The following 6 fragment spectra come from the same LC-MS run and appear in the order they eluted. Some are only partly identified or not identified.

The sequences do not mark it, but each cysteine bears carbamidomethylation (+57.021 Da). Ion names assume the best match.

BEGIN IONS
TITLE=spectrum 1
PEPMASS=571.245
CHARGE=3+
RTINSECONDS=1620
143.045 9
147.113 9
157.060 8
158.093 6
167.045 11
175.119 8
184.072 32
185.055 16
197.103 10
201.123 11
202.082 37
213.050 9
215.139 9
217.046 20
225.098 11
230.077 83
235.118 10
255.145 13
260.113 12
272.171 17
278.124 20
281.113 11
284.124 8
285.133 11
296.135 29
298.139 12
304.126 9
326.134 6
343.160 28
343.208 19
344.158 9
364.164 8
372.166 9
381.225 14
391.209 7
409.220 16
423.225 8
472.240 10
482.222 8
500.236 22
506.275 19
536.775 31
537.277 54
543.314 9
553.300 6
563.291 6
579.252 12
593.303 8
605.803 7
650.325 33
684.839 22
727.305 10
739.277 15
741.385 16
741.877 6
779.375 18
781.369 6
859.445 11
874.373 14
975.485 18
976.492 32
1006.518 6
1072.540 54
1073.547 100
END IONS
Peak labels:
ion	m/z
y1 +K	147.11
y3 +CG	364.16
y5 +SQ	579.25
y6 +C	739.28
b3 +AYH	372.17
b6 +PEE	727.31
b7 +F	874.37
Sequences that fit:
1. AYHPEEFVCSQCGK [90%]
Elemental formula: C73H106N20O24S2
Probably mixed in: NDIASHPPVEGSYAPR/3 at m/z 570.61, with y1 175.12, b2 230.08, y2 272.17, b3 343.16, y3 343.21, y5 593.30, y6 650.33, y9 975.49, y10 1072.54

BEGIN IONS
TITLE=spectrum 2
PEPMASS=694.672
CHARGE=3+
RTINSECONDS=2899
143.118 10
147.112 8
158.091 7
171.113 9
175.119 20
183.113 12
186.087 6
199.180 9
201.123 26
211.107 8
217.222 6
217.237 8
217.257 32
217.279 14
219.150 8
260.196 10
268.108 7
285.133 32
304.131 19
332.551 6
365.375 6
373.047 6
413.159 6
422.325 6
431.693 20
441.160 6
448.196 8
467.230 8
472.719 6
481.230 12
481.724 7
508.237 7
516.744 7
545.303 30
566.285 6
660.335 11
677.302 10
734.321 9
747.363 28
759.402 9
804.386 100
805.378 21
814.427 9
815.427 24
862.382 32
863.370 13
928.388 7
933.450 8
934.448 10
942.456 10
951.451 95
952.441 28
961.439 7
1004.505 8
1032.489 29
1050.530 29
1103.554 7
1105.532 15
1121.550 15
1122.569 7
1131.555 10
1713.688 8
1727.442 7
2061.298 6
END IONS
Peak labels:
ion	m/z
y1 +R	175.12
y4 +LQE	545.30
y5 +D	660.34
y6 +S	747.36
y7 +G	804.39
y8 +F	951.45
y9 +V	1050.53
y10 +A	1121.55
b5	677.30
b6 +G	734.32
b7 +Q	862.38
b7 2+	431.69
b8 +V	961.44
b8 2+	481.23
b9 +A	1032.49
b9 2+	516.74
b10 +V	1131.56
b10 2+	566.29
y1-NH3	158.09
y8-H2O	933.45
y8-H2O 2+	467.23
y10-H2O	1103.55
b8-NH3 2+	472.72
b9-NH3 2+	508.24
int(VA-CO)	143.12
int(VA)	171.11
int(GQ)	186.09
Sequences that fit:
1. QNRYDGQVAVFGSDLQER [99%]
Elemental formula: C88H136N28O31; Protein: Ubiquitin-like modifier-activating enzyme 1 (UBA1, A3KMV5); Protein's organism: Bos taurus

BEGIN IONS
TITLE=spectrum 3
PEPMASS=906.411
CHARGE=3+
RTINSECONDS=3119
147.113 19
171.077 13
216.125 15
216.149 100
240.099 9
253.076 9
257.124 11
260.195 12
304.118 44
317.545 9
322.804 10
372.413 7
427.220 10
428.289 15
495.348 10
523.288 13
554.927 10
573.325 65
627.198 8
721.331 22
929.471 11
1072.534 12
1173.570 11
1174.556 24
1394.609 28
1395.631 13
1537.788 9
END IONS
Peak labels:
ion	m/z
y1 +K	147.11
y2 +L	260.20
y5 +PSE	573.33
y12	1394.61
b6	721.33
int(PSEL)	427.22
Sequences that fit:
1. YRDSAQKDDMIFEDCGNVPSELK [60%]

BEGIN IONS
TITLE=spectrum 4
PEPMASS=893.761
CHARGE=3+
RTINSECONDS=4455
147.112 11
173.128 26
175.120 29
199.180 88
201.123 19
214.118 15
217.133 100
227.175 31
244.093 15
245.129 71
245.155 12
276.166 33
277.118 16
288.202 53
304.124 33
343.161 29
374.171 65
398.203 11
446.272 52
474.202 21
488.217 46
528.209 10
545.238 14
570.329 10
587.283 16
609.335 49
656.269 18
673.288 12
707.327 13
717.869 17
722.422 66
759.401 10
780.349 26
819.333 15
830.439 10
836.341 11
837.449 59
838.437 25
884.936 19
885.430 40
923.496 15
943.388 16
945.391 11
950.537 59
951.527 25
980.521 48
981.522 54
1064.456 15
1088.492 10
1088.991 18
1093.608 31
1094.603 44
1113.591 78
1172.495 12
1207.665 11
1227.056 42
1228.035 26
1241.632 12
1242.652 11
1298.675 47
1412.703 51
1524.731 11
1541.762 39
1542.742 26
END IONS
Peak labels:
ion	m/z
y1 +R	175.12
y2 +L	288.20
y6	759.40
y7 +A	830.44
y12 2+	717.87
y15 2+ +GYD	885.43
y18 2+ +DQY	1088.49
y21 2+ +GGY	1227.06
b2 +LL	227.18
a2	199.18
y18 2+ 13C	1088.99
Sequences that fit:
1. LLGGYDQYGYDGRDYLALNEDLR [60%]
2. LLGGYDQYGYDGRDYIALNEDLR [30%]
Leucine and isoleucine cannot be told apart here.

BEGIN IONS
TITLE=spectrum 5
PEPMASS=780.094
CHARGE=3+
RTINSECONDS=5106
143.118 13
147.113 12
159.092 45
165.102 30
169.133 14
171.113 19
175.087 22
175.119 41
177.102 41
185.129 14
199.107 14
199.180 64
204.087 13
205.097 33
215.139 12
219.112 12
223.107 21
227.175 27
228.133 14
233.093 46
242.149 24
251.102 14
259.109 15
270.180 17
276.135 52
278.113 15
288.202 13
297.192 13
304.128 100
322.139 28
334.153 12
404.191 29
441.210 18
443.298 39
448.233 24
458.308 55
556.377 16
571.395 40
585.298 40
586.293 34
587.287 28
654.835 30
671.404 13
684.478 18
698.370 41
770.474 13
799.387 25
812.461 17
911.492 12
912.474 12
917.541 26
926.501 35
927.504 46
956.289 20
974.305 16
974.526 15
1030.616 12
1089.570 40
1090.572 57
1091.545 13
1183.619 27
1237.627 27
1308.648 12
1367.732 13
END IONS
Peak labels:
ion	m/z
y1 +K	147.11
y6	799.39
y7 +L	912.47
y10 +GTL	1183.62
y12 +AL	1367.73
y16 2+	911.49
b2 +FQ	276.14
b3 +Q	404.19
y7-NH3 2+	448.23
b2-NH3	259.11
b17-NH3 2+	974.53
Sequences that fit:
1. FQQLVQQVALGTLLHCQNLK [90%]
Elemental formula: C104H172N30O29S; Protein: Elongation factor Ts, mitochondrial (TSFM, P43896); Protein's organism: Bos taurus

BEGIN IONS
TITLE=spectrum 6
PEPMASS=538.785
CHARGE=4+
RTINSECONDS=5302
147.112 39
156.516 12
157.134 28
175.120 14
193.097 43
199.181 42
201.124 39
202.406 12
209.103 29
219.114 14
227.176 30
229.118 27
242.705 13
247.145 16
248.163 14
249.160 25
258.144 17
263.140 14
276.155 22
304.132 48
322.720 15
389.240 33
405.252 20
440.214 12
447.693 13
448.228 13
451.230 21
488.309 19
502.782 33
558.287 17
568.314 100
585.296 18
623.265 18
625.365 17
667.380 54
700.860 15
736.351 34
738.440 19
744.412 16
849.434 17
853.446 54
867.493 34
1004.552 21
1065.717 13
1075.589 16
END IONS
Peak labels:
ion	m/z
y1 +K	147.11
y2 +T	248.16
y4 +YF	558.29
b5	623.27
b6 +L	736.35
b7 +L	849.43
b9 +IL	1075.59
b11-NH3 2+	667.38
Sequences that fit:
1. YKDTDLLILFKEDYFTK [90%]
Elemental formula: C103H154N20O30; Protein: Lupus La protein homolog (SSB, P10881); Protein's organism: Bos taurus
Probably mixed in: KYIYVADILAHEIHVLEK/4 at m/z 539.30, with y2 276.16, y3 389.24, y4 488.31, b4 568.31, y5 625.37, b7 853.45, y7 867.49, y8 1004.55

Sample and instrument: This one is from Bos taurus. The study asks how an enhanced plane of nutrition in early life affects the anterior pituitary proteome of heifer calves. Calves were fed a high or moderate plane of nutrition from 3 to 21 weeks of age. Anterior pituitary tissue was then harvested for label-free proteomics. Recorded for this sample: material: anterior pituitary; treatment: high plane of nutrition; time: 21 weeks of age. The digesting enzyme was trypsin. Run on Q Exactive HF, fragmented with HCD.